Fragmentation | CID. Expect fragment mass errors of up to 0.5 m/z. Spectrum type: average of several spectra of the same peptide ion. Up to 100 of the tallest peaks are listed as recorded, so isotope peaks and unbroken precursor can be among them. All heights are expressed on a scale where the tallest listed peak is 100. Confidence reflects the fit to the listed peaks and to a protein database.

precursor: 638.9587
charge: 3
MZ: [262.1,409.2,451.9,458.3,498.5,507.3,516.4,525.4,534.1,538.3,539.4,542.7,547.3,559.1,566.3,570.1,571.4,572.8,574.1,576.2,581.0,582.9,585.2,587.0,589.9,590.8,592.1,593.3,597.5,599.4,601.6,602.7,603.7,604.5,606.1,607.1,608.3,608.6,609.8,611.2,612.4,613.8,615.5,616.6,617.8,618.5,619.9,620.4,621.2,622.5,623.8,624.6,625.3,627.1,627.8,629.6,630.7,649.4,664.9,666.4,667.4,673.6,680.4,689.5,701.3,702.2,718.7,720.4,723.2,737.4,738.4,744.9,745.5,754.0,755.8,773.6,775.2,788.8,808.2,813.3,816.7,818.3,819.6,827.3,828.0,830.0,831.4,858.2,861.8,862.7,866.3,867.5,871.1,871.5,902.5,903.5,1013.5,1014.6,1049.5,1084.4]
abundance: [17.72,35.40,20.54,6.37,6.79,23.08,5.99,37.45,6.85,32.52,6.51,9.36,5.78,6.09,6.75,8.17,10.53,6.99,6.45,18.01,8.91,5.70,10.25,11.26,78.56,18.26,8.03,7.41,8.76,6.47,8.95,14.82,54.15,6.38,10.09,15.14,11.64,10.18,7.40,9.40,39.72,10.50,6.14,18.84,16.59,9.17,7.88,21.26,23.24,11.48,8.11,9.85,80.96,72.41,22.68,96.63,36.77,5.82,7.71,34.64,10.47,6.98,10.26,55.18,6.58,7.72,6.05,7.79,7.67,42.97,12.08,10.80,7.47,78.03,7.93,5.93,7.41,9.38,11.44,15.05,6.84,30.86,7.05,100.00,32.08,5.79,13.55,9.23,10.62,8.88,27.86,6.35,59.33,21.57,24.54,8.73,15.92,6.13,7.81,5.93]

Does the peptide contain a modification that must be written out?
No modifications to list.

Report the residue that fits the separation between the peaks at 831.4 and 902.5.
That is a gap of 71.1, so it matches alanine (A) (residue mass 71.0).

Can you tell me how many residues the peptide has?
16 residues in total.

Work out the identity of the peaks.
y2 262.1
y3 409.2
y4 538.3
y5 666.4
y6 737.4
y7 866.3
y8 1013.5
y8^2 507.3
y9^2 542.7
y11^2 664.9
b4 458.3
b7 831.4
b8 902.5
b8^2 451.9
b9 1049.5
b9^2 525.4
b10^2 589.9
b11^2 625.3
b12^2 689.5
b13^2 754.0
b14^2 827.3
b15^2 871.1
y5-NH3 649.4
b12-H2O^2 680.4
b13-H2O^2 744.9
y10^2 or b11-H2O^2 616.6
y4 isotope 539.4
y5 isotope 667.4
y6 isotope 738.4
b8 isotope 903.5
y8 isotope 1014.6

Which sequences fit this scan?
REGDEPFAFEAQEFSR (0.99)

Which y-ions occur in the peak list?
y2, y3, y4, y5, y6, y7, y8, y9 and y11.

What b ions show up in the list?
b4, b7, b8, b9, b10, b11, b12, b13, b14 and b15.

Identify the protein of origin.
Staphylococcal nuclease domain-containing protein 1 (snd1, Q9Y7U7), residues 46 to 61.

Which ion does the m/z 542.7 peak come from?
Ion y9^2 is the peak at m/z 542.7: the last 9 residues (AFEAQEFSR), charge 2+.